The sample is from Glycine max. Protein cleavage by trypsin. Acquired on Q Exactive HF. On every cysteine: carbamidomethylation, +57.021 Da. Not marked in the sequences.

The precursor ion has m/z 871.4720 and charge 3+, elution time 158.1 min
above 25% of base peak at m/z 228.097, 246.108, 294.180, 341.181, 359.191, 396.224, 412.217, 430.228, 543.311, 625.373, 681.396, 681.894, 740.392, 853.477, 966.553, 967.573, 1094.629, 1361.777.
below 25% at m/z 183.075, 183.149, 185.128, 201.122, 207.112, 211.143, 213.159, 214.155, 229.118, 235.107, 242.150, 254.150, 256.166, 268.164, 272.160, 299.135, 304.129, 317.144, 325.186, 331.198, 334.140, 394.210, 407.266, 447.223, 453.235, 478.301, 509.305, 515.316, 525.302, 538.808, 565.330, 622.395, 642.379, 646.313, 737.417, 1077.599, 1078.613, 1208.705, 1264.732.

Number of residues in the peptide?
Peptide length = 25 residues.

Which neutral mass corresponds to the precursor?
2611.394 Da, the result of (m/z minus 1.00728) times 3.

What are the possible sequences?
* SSALAIVSFSSSNPGLQILDFALFK - very high

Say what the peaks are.
| m/z | ion |
|---|---|
| 430.23 | b5 |
| 228.10 | b3-H2O |
| 1361.78 | y12 |
| 412.22 | b5-H2O |
| 853.48 | y7 |
| 396.22 | internal-PGLQ |
| 294.18 | y2 |
| 740.39 | y6 |
| 246.11 | b3 |
| 543.31 | b6 |
| 681.89 | y12++ 13C |
| 625.37 | y5 |
| 966.55 | y8 |
| 1094.63 | y9 |
| 681.40 | y12++ |
| 341.18 | b4-H2O |
| 359.19 | b4 |
| 407.27 | y3 |
| 268.16 | internal-PGL |
| 185.13 | internal-AL |
| 331.20 | a4 |
| 525.30 | b6-H2O |
| 1264.73 | y11 |
| 478.30 | y4 |
| 447.22 | internal-LDFA |
| 642.38 | b7 |
| 207.11 | internal-SF-CO |
| 515.32 | a6 |
| 334.14 | internal-DFA |
| 1077.60 | y9-NH3 |
| 235.11 | internal-SF |
| 254.15 | internal-SAL-H2O |
| 509.31 | internal-PGLQI |
| 229.12 | internal-LD |
| 272.16 | internal-SAL |
| 538.81 | y9-H2O++ |
| 201.12 | internal-LD-CO |
| 299.14 | internal-SNP |
| 242.15 | internal-LQ |
| 214.16 | internal-LQ-CO |
| 256.17 | internal-ALA |
| 213.16 | internal-IV |

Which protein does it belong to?
Germin-like protein (LOC100800387, I1MSB1), residues 154 to 178.

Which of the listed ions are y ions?
y2, y3, y4, y5, y6, y7, y8, y9, y11 and y12.

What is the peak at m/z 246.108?
What appears at m/z 246.108 is b3, namely the first 3 residues (SSA), charge 1+.

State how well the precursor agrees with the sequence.
Expected m/z 871.4705; deviation +1.7 ppm.